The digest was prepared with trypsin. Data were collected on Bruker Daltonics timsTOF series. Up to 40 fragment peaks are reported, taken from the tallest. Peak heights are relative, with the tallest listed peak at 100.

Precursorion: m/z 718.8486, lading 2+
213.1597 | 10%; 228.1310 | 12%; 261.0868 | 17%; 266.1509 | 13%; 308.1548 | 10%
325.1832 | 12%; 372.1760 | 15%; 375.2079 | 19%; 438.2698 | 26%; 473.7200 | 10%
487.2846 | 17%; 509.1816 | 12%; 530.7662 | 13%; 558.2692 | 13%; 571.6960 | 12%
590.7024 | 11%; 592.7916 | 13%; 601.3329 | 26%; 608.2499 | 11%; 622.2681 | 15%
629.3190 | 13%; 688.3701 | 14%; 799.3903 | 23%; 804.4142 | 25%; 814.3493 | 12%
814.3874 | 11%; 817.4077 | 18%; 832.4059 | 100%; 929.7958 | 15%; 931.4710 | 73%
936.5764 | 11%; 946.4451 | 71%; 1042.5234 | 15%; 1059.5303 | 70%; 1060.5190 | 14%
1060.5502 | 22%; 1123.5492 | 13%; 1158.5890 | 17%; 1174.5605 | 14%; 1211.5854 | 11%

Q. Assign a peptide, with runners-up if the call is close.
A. NLPIYSEEIVEM
Est. probability: 99%

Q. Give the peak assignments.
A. 228.13 = b2, 261.09 = y2-H2O, 308.15 = b3-NH3, 325.18 = b3, 372.18 = EEI internal, 438.27 = b4, 509.18 = YSEE internal, 601.33 = b5, 688.37 = b6, 799.39 = b7-H2O, 817.41 = b7, 946.45 = b8, 1042.52 = b9-NH3, 1059.53 = b9, 1158.59 = b10